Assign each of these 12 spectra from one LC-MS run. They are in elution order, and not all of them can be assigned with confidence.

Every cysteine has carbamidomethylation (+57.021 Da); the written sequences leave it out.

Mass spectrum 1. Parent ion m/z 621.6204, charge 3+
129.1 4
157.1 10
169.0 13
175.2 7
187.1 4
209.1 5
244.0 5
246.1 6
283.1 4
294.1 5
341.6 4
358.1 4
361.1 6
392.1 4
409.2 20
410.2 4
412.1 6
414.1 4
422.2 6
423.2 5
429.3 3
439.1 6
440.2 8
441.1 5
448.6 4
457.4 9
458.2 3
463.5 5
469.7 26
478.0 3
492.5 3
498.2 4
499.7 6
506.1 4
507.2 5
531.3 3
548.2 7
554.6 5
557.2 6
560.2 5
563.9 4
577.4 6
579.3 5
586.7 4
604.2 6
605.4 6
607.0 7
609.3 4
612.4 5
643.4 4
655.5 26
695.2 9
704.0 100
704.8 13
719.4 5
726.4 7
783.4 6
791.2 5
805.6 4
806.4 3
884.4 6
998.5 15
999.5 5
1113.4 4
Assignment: VGEGNPPVN[Deamidated]NTGPMHGER, 0.90; VGEGNPPVNN[Deamidated]TGPMHGER, 0.05
Too few site-determining ions to place the modification firmly.
Intensity explained: 49% | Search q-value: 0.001
What each peak is (first sequence):
129.1 4 ?
157.1 10 b2
169.0 13 ?
175.2 7 y1
187.1 4 ?
209.1 5 ?
244.0 5 ?
246.1 6 ?
283.1 4 ?
294.1 5 ?
341.6 4 ?
358.1 4 ?
361.1 6 ?
392.1 4 ?
409.2 20 ?
410.2 4 ?
412.1 6 ?
414.1 4 ?
422.2 6 ?
423.2 5 ?
429.3 3 ?
439.1 6 ?
440.2 8 b5-17
441.1 5 ?
448.6 4 ?
457.4 9 b5
458.2 3 b5+i
463.5 5 ?
469.7 26 y13(3+)
478.0 3 ?
492.5 3 ?
498.2 4 ?
499.7 6 ?
506.1 4 ?
507.2 5 ?
531.3 3 ?
548.2 7 ?
554.6 5 ?
557.2 6 ?
560.2 5 ?
563.9 4 ?
577.4 6 ?
579.3 5 ?
586.7 4 ?
604.2 6 ?
605.4 6 ?
607.0 7 y11(2+)
609.3 4 ?
612.4 5 ?
643.4 4 ?
655.5 26 y12(2+)
695.2 9 y13-18(2+) or y13-17(2+)
704.0 100 y13(2+)
704.8 13 ?
719.4 5 ?
726.4 7 y6
783.4 6 y7
791.2 5 ?
805.6 4 ?
806.4 3 ?
884.4 6 y8
998.5 15 y9
999.5 5 y9+i
1113.4 4 y10

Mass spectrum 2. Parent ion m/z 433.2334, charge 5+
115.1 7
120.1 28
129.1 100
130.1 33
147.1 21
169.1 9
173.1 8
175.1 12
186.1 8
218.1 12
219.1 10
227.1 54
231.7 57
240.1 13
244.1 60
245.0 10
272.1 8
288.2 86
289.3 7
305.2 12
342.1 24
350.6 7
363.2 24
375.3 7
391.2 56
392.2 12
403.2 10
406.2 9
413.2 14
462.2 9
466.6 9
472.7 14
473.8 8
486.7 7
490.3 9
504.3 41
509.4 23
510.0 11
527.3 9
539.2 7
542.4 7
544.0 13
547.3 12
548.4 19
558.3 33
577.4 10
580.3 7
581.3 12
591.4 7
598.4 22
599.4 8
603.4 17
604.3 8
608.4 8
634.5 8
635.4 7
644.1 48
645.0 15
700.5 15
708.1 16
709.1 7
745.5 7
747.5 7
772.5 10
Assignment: SRFVGAEKAENARPELTSAK isolated at M+1, 0.99
Intensity explained: 47% | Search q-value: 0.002
What each peak is:
115.1 7 ?
120.1 28 imm F
129.1 100 y1-18
130.1 33 ?
147.1 21 y1
169.1 9 ?
173.1 8 ?
175.1 12 ?
186.1 8 ?
218.1 12 y2
219.1 10 ?
227.1 54 b2-17
231.7 57 ?
240.1 13 ?
244.1 60 b2
245.0 10 ?
272.1 8 ?
288.2 86 ?
289.3 7 ?
305.2 12 y3
342.1 24 ?
350.6 7 ?
363.2 24 a3 or y10(3+)
375.3 7 ?
391.2 56 b3
392.2 12 b3+i
403.2 10 ?
406.2 9 y4
413.2 14 ?
462.2 9 ?
466.6 9 ?
472.7 14 ?
473.8 8 ?
486.7 7 y9(2+)
490.3 9 b4
504.3 41 ?
509.4 23 ?
510.0 11 ?
527.3 9 ?
539.2 7 y15(3+)
542.4 7 ?
544.0 13 y10(2+)
547.3 12 b5
548.4 19 ?
558.3 33 y16(3+)
577.4 10 ?
580.3 7 ?
581.3 12 ?
591.4 7 ?
598.4 22 ?
599.4 8 ?
603.4 17 ?
604.3 8 ?
608.4 8 y11(2+)
634.5 8 ?
635.4 7 ?
644.1 48 y12(2+)
645.0 15 ?
700.5 15 ?
708.1 16 y13(2+)
709.1 7 ?
745.5 7 y7
747.5 7 b7
772.5 10 y14(2+)

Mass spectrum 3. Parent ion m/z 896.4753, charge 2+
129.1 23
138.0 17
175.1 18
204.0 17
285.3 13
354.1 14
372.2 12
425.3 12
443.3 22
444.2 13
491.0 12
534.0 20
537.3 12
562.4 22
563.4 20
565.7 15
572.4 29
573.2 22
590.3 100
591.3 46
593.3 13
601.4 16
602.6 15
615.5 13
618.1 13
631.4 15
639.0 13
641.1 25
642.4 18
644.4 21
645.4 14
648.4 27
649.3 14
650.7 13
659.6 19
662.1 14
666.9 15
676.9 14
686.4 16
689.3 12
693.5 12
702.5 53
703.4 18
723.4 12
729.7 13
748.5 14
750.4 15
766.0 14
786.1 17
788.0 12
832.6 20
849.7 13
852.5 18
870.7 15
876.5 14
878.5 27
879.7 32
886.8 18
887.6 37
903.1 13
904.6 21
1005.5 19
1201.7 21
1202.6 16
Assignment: KGVSAFPVTSDAGQAVTR isolated at M+1, 0.99
Intensity explained: 36% | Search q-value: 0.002
What each peak is:
129.1 23 ?
138.0 17 ?
175.1 18 y1
204.0 17 ?
285.3 13 b3
354.1 14 ?
372.2 12 b4
425.3 12 b5-18
443.3 22 b5
444.2 13 ?
491.0 12 ?
534.0 20 ?
537.3 12 ?
562.4 22 a6
563.4 20 ?
565.7 15 ?
572.4 29 b6-18
573.2 22 ?
590.3 100 b6
591.3 46 b6+i
593.3 13 ?
601.4 16 y12(2+)
602.6 15 ?
615.5 13 ?
618.1 13 ?
631.4 15 y6
639.0 13 ?
641.1 25 ?
642.4 18 ?
644.4 21 ?
645.4 14 ?
648.4 27 ?
649.3 14 ?
650.7 13 ?
659.6 19 ?
662.1 14 ?
666.9 15 ?
676.9 14 ?
686.4 16 ?
689.3 12 ?
693.5 12 ?
702.5 53 y7
703.4 18 y7+i
723.4 12 ?
729.7 13 ?
748.5 14 ?
750.4 15 ?
766.0 14 ?
786.1 17 ?
788.0 12 ?
832.6 20 ?
849.7 13 ?
852.5 18 ?
870.7 15 ?
876.5 14 ?
878.5 27 ?
879.7 32 ?
886.8 18 ?
887.6 37 ?
903.1 13 ?
904.6 21 y9
1005.5 19 y10
1201.7 21 y12
1202.6 16 y12+i

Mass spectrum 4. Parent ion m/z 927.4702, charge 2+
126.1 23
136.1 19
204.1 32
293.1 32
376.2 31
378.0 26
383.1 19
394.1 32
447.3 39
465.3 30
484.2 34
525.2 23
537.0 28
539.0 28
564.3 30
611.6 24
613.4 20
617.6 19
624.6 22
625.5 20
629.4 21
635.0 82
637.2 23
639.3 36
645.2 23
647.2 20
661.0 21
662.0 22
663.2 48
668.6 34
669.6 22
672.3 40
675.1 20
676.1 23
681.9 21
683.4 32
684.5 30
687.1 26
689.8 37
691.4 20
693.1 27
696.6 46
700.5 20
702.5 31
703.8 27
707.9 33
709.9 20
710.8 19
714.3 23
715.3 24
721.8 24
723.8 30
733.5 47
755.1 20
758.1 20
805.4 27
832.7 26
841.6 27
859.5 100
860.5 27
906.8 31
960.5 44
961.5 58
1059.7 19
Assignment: YETAVETVTPVQSATTR isolated at M+1, 0.99
Intensity explained: 24% | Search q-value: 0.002
What each peak is:
126.1 23 ?
136.1 19 ?
204.1 32 ?
293.1 32 b2
376.2 31 b3-18
378.0 26 ?
383.1 19 ?
394.1 32 b3
447.3 39 ?
465.3 30 b4
484.2 34 ?
525.2 23 ?
537.0 28 ?
539.0 28 ?
564.3 30 b5
611.6 24 ?
613.4 20 ?
617.6 19 ?
624.6 22 ?
625.5 20 ?
629.4 21 ?
635.0 82 ?
637.2 23 ?
639.3 36 ?
645.2 23 y6-18 or y12(2+)
647.2 20 ?
661.0 21 ?
662.0 22 ?
663.2 48 y6
668.6 34 ?
669.6 22 ?
672.3 40 ?
675.1 20 b6-18
676.1 23 ?
681.9 21 ?
683.4 32 ?
684.5 30 ?
687.1 26 ?
689.8 37 ?
691.4 20 ?
693.1 27 b6
696.6 46 ?
700.5 20 ?
702.5 31 ?
703.8 27 ?
707.9 33 ?
709.9 20 ?
710.8 19 ?
714.3 23 ?
715.3 24 ?
721.8 24 ?
723.8 30 ?
733.5 47 ?
755.1 20 ?
758.1 20 ?
805.4 27 ?
832.7 26 ?
841.6 27 ?
859.5 100 y8
860.5 27 y8+i
906.8 31 ?
960.5 44 y9
961.5 58 ?
1059.7 19 y10

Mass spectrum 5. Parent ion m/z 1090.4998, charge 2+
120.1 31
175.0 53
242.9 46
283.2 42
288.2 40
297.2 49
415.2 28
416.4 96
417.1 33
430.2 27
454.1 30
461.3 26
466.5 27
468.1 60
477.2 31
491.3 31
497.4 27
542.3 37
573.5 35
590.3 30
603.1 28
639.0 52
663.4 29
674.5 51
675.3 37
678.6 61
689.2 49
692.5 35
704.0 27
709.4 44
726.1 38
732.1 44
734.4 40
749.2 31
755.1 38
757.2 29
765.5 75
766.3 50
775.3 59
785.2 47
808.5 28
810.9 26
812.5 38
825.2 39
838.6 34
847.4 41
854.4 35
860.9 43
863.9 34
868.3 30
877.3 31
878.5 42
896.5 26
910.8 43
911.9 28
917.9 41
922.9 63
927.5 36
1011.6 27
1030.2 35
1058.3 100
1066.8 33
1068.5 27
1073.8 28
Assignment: FYGGANQADSSGQMSYVQIR isolated at M+1, 0.80; something else, 0.20
What each peak is:
120.1 31 ?
175.0 53 y1
242.9 46 ?
283.2 42 a2
288.2 40 y2
297.2 49 ?
415.2 28 ?
416.4 96 y3
417.1 33 ?
430.2 27 ?
454.1 30 ?
461.3 26 ?
466.5 27 ?
468.1 60 ?
477.2 31 ?
491.3 31 ?
497.4 27 y4-18
542.3 37 ?
573.5 35 ?
590.3 30 ?
603.1 28 ?
639.0 52 ?
663.4 29 ?
674.5 51 ?
675.3 37 ?
678.6 61 y5
689.2 49 ?
692.5 35 ?
704.0 27 ?
709.4 44 ?
726.1 38 ?
732.1 44 ?
734.4 40 ?
749.2 31 ?
755.1 38 ?
757.2 29 ?
765.5 75 y6
766.3 50 ?
775.3 59 ?
785.2 47 ?
808.5 28 ?
810.9 26 ?
812.5 38 ?
825.2 39 ?
838.6 34 ?
847.4 41 ?
854.4 35 ?
860.9 43 ?
863.9 34 ?
868.3 30 ?
877.3 31 ?
878.5 42 ?
896.5 26 y7
910.8 43 ?
911.9 28 ?
917.9 41 ?
922.9 63 ?
927.5 36 ?
1011.6 27 b10
1030.2 35 ?
1058.3 100 ?
1066.8 33 ?
1068.5 27 ?
1073.8 28 ?

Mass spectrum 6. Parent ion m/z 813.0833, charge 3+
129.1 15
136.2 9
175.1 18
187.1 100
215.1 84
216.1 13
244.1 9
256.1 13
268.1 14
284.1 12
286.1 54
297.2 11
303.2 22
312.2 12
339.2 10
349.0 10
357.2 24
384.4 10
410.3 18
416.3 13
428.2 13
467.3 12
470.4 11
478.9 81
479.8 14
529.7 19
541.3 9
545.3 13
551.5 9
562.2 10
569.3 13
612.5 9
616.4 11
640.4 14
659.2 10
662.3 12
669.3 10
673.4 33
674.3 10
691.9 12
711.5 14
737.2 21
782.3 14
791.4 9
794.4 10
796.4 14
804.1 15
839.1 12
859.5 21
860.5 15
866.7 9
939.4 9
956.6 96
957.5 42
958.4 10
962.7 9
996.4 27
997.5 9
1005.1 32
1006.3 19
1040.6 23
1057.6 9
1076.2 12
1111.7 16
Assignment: TLAAAGGYKYPASQTPWQEIQR isolated at M+1, 0.99
Intensity explained: 62% | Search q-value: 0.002
What each peak is:
129.1 15 ?
136.2 9 imm Y
175.1 18 y1
187.1 100 a2
215.1 84 b2
216.1 13 ?
244.1 9 ?
256.1 13 ?
268.1 14 b3-18
284.1 12 ?
286.1 54 b3
297.2 11 ?
303.2 22 y2
312.2 12 ?
339.2 10 b4-18
349.0 10 ?
357.2 24 b4
384.4 10 ?
410.3 18 ?
416.3 13 y3
428.2 13 b5
467.3 12 b6-18
470.4 11 ?
478.9 81 y7(2+)
479.8 14 ?
529.7 19 ?
541.3 9 ?
545.3 13 y4
551.5 9 ?
562.2 10 ?
569.3 13 ?
612.5 9 ?
616.4 11 ?
640.4 14 ?
659.2 10 ?
662.3 12 ?
669.3 10 ?
673.4 33 y5
674.3 10 y5+i
691.9 12 ?
711.5 14 ?
737.2 21 ?
782.3 14 ?
791.4 9 ?
794.4 10 ?
796.4 14 ?
804.1 15 ?
839.1 12 ?
859.5 21 y6
860.5 15 y6+i
866.7 9 y14(2+)
939.4 9 ?
956.6 96 y7
957.5 42 y7+i
958.4 10 ?
962.7 9 ?
996.4 27 ?
997.5 9 ?
1005.1 32 y17(2+)
1006.3 19 ?
1040.6 23 y18(2+) or y8-17
1057.6 9 y8
1076.2 12 y19(2+)
1111.7 16 y20(2+)

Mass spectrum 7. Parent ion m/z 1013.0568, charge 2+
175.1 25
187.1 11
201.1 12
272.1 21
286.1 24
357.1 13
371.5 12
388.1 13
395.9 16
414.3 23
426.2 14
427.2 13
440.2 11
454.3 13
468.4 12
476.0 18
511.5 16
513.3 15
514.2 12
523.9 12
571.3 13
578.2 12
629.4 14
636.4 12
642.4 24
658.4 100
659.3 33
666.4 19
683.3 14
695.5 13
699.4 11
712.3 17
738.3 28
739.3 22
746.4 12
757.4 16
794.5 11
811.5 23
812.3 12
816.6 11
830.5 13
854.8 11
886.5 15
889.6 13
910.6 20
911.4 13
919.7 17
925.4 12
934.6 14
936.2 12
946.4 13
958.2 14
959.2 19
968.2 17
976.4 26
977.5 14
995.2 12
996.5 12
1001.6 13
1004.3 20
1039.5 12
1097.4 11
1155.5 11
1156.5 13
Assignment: KGEVVQAVVLDIDPEKER isolated at M+1, 0.99
Intensity explained: 30% | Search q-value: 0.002
What each peak is:
175.1 25 y1
187.1 11 ?
201.1 12 ?
272.1 21 ?
286.1 24 ?
357.1 13 ?
371.5 12 ?
388.1 13 ?
395.9 16 ?
414.3 23 b4
426.2 14 ?
427.2 13 ?
440.2 11 ?
454.3 13 ?
468.4 12 ?
476.0 18 ?
511.5 16 ?
513.3 15 b5
514.2 12 ?
523.9 12 ?
571.3 13 ?
578.2 12 ?
629.4 14 ?
636.4 12 ?
642.4 24 ?
658.4 100 y5
659.3 33 y5+i
666.4 19 ?
683.3 14 ?
695.5 13 b7-17
699.4 11 ?
712.3 17 b7
738.3 28 ?
739.3 22 ?
746.4 12 ?
757.4 16 ?
794.5 11 b8-17
811.5 23 b8
812.3 12 ?
816.6 11 ?
830.5 13 ?
854.8 11 ?
886.5 15 y7
889.6 13 ?
910.6 20 b9
911.4 13 b9+i
919.7 17 ?
925.4 12 ?
934.6 14 ?
936.2 12 ?
946.4 13 ?
958.2 14 ?
959.2 19 ?
968.2 17 ?
976.4 26 ?
977.5 14 ?
995.2 12 ?
996.5 12 ?
1001.6 13 y8
1004.3 20 ?
1039.5 12 ?
1097.4 11 ?
1155.5 11 ?
1156.5 13 ?

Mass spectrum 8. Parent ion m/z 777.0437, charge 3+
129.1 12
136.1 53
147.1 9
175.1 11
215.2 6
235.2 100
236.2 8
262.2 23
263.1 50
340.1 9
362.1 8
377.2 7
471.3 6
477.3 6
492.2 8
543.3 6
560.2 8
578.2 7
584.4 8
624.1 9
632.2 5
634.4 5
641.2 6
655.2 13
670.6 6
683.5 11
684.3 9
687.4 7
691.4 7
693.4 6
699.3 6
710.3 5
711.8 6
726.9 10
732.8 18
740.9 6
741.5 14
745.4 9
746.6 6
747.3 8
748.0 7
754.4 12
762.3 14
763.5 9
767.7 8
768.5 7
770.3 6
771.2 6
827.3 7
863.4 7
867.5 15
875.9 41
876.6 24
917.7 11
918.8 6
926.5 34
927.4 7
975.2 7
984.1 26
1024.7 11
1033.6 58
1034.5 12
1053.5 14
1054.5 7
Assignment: YVVDTPQNMVKGELVYDDSR isolated at M+1, 0.99
Intensity explained: 57% | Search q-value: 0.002
What each peak is:
129.1 12 ?
136.1 53 imm Y
147.1 9 ?
175.1 11 y1
215.2 6 ?
235.2 100 a2
236.2 8 ?
262.2 23 y2
263.1 50 b2
340.1 9 ?
362.1 8 ?
377.2 7 y3
471.3 6 ?
477.3 6 b4
492.2 8 y4
543.3 6 ?
560.2 8 b5-18
578.2 7 b5
584.4 8 ?
624.1 9 ?
632.2 5 ?
634.4 5 ?
641.2 6 ?
655.2 13 y5
670.6 6 ?
683.5 11 ?
684.3 9 ?
687.4 7 ?
691.4 7 ?
693.4 6 ?
699.3 6 ?
710.3 5 ?
711.8 6 ?
726.9 10 ?
732.8 18 ?
740.9 6 ?
741.5 14 ?
745.4 9 ?
746.6 6 ?
747.3 8 ?
748.0 7 ?
754.4 12 y6
762.3 14 ?
763.5 9 ?
767.7 8 ?
768.5 7 ?
770.3 6 ?
771.2 6 ?
827.3 7 y14(2+)
863.4 7 ?
867.5 15 y7
875.9 41 y15(2+)
876.6 24 ?
917.7 11 ?
918.8 6 ?
926.5 34 y16(2+)
927.4 7 ?
975.2 7 ?
984.1 26 y17(2+)
1024.7 11 ?
1033.6 58 y18(2+)
1034.5 12 ?
1053.5 14 y9
1054.5 7 y9+i

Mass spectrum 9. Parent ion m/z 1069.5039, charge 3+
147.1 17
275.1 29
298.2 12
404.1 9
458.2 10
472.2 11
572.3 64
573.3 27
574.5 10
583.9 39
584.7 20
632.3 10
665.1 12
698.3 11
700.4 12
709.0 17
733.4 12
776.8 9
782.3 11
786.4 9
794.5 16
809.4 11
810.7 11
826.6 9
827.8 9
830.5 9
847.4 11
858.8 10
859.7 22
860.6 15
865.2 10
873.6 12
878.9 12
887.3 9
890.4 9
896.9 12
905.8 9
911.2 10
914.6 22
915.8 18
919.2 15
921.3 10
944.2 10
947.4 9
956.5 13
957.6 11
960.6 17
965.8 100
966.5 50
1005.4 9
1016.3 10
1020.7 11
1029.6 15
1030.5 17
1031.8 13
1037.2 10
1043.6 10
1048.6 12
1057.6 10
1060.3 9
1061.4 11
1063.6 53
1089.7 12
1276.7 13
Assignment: WRDQFNLSLDPDTAESYHDQTLPAEGAK isolated at M+2, 0.98
Intensity explained: 41%
What each peak is:
147.1 17 y1
275.1 29 y3
298.2 12 ?
404.1 9 ?
458.2 10 ?
472.2 11 ?
572.3 64 y6
573.3 27 y6+i
574.5 10 ?
583.9 39 y11(2+)
584.7 20 ?
632.3 10 ?
665.1 12 ?
698.3 11 ?
700.4 12 ?
709.0 17 y13(2+)
733.4 12 b5
776.8 9 ?
782.3 11 ?
786.4 9 y8
794.5 16 ?
809.4 11 ?
810.7 11 ?
826.6 9 ?
827.8 9 ?
830.5 9 b14(2+)
847.4 11 b6
858.8 10 ?
859.7 22 y16(2+)
860.6 15 ?
865.2 10 ?
873.6 12 ?
878.9 12 ?
887.3 9 ?
890.4 9 ?
896.9 12 ?
905.8 9 ?
911.2 10 ?
914.6 22 y9
915.8 18 ?
919.2 15 ?
921.3 10 ?
944.2 10 ?
947.4 9 ?
956.5 13 ?
957.6 11 ?
960.6 17 b7
965.8 100 y18(2+)
966.5 50 ?
1005.4 9 ?
1016.3 10 ?
1020.7 11 ?
1029.6 15 y10
1030.5 17 b8-17
1031.8 13 ?
1037.2 10 ?
1043.6 10 ?
1048.6 12 ?
1057.6 10 ?
1060.3 9 ?
1061.4 11 ?
1063.6 53 ?
1089.7 12 ?
1276.7 13 ?

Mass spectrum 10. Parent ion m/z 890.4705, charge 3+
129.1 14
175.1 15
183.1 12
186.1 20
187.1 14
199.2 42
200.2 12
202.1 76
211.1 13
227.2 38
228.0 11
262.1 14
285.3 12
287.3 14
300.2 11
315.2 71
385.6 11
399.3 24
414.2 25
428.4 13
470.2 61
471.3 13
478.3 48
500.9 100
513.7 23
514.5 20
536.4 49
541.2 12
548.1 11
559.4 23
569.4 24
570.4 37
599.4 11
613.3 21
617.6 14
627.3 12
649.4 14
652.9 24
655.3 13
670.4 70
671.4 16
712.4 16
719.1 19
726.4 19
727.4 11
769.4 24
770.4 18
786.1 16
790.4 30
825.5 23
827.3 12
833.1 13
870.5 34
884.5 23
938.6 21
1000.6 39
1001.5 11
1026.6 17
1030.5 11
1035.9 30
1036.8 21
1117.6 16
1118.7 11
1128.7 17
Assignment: SNIVGKPMAQLLLGESCTVTVAHSR isolated at M+1, 0.99
Intensity explained: 45% | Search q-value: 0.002
What each peak is:
129.1 14 ?
175.1 15 y1
183.1 12 ?
186.1 20 ?
187.1 14 ?
199.2 42 ?
200.2 12 ?
202.1 76 b2
211.1 13 ?
227.2 38 ?
228.0 11 ?
262.1 14 y2
285.3 12 y5(2+)
287.3 14 a3
300.2 11 b6(2+)
315.2 71 b3
385.6 11 ?
399.3 24 y3
414.2 25 b4
428.4 13 ?
470.2 61 y4
471.3 13 ?
478.3 48 ?
500.9 100 ?
513.7 23 ?
514.5 20 ?
536.4 49 ?
541.2 12 ?
548.1 11 ?
559.4 23 y10(2+)
569.4 24 y5
570.4 37 b11(2+)
599.4 11 b6
613.3 21 ?
617.6 14 ?
627.3 12 ?
649.4 14 ?
652.9 24 ?
655.3 13 ?
670.4 70 y6
671.4 16 y6+i
712.4 16 ?
719.1 19 ?
726.4 19 ?
727.4 11 ?
769.4 24 y7
770.4 18 ?
786.1 16 ?
790.4 30 ?
825.5 23 ?
827.3 12 b8
833.1 13 ?
870.5 34 y8
884.5 23 prec-18(3+)
938.6 21 ?
1000.6 39 ?
1001.5 11 ?
1026.6 17 b10
1030.5 11 y9
1035.9 30 y19(2+)
1036.8 21 ?
1117.6 16 y10
1118.7 11 y10+i
1128.7 17 ?

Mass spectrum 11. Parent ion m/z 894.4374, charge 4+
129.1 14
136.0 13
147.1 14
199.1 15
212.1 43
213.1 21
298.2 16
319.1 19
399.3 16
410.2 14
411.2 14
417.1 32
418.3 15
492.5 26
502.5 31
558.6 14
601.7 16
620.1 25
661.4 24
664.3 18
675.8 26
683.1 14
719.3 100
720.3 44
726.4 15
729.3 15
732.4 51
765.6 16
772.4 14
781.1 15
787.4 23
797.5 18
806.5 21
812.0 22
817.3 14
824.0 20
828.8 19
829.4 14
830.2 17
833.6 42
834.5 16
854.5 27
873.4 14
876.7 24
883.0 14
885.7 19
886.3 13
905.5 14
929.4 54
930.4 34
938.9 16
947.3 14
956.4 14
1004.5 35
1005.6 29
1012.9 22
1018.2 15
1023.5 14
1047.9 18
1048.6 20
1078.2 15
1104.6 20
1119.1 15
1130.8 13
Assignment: VPMGGYNPLPNPELAAARPGAYMGMGQTAENVATK isolated at M+1, 0.75; VPMGGYN[Deamidated]PLPNPELAAARPGAYMGMGQTAENVATK, 0.10; something else, 0.15
The 1 Da shift has two readings: isotope or deamidation.
What each peak is (first sequence):
129.1 14 y1-18
136.0 13 imm Y
147.1 14 y1
199.1 15 ?
212.1 43 ?
213.1 21 ?
298.2 16 ?
319.1 19 y3
399.3 16 ?
410.2 14 ?
411.2 14 ?
417.1 32 y8(2+)
418.3 15 y4
492.5 26 ?
502.5 31 ?
558.6 14 ?
601.7 16 ?
620.1 25 ?
661.4 24 y6
664.3 18 ?
675.8 26 ?
683.1 14 ?
719.3 100 b7
720.3 44 b7+i
726.4 15 ?
729.3 15 ?
732.4 51 y7
765.6 16 ?
772.4 14 ?
781.1 15 ?
787.4 23 ?
797.5 18 ?
806.5 21 ?
812.0 22 ?
817.3 14 ?
824.0 20 ?
828.8 19 ?
829.4 14 ?
830.2 17 ?
833.6 42 y8
834.5 16 y8+i
854.5 27 ?
873.4 14 ?
876.7 24 ?
883.0 14 ?
885.7 19 ?
886.3 13 ?
905.5 14 ?
929.4 54 b9
930.4 34 b9+i
938.9 16 ?
947.3 14 ?
956.4 14 ?
1004.5 35 ?
1005.6 29 ?
1012.9 22 y20(2+)
1018.2 15 ?
1023.5 14 ?
1047.9 18 y21(2+)
1048.6 20 ?
1078.2 15 ?
1104.6 20 y22(2+)
1119.1 15 b22(2+)
1130.8 13 ?

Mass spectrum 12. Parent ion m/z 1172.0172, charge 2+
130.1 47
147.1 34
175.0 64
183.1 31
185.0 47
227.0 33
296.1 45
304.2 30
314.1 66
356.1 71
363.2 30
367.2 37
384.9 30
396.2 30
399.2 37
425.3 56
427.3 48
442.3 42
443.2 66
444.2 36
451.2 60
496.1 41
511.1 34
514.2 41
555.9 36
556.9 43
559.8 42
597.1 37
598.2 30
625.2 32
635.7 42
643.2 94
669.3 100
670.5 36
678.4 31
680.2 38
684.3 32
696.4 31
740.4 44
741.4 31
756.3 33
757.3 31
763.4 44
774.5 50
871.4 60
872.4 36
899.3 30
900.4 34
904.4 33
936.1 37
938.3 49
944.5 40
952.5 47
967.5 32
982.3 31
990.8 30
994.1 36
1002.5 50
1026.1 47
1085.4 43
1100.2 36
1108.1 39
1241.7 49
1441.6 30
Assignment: SPEEAEMQAQGVDVMASMFER isolated at M+1, 0.85; something else, 0.15
Intensity explained: 32% | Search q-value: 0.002
What each peak is:
130.1 47 ?
147.1 34 ?
175.0 64 y1
183.1 31 ?
185.0 47 b2
227.0 33 ?
296.1 45 b3-18
304.2 30 y2
314.1 66 b3
356.1 71 ?
363.2 30 ?
367.2 37 ?
384.9 30 ?
396.2 30 ?
399.2 37 ?
425.3 56 ?
427.3 48 ?
442.3 42 ?
443.2 66 b4
444.2 36 ?
451.2 60 y3
496.1 41 ?
511.1 34 ?
514.2 41 b5
555.9 36 ?
556.9 43 ?
559.8 42 ?
597.1 37 ?
598.2 30 ?
625.2 32 b6-18
635.7 42 ?
643.2 94 b6
669.3 100 y5
670.5 36 ?
678.4 31 ?
680.2 38 ?
684.3 32 ?
696.4 31 ?
740.4 44 y6
741.4 31 ?
756.3 33 ?
757.3 31 ?
763.4 44 ?
774.5 50 ?
871.4 60 y7
872.4 36 y7+i
899.3 30 ?
900.4 34 ?
904.4 33 ?
936.1 37 ?
938.3 49 ?
944.5 40 ?
952.5 47 ?
967.5 32 ?
982.3 31 ?
990.8 30 ?
994.1 36 ?
1002.5 50 ?
1026.1 47 ?
1085.4 43 y9
1100.2 36 ?
1108.1 39 ?
1241.7 49 y11
1441.6 30 ?

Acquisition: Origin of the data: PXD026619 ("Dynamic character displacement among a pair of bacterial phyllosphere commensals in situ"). Species in the dataset: Rhizobium sp. Leaf68 and Sphingomonas sp. Leaf257. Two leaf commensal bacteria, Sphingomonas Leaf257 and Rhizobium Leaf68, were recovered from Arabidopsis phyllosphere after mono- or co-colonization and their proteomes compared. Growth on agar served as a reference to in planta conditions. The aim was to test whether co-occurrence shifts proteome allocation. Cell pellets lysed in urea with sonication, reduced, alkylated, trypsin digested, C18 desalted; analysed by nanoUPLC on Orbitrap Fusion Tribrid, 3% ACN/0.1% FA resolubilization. enzyme=trypsin. How were the spectra acquired? On Orbitrap Fusion, using HCD. Expect fragment mass errors of up to 0.5 m/z.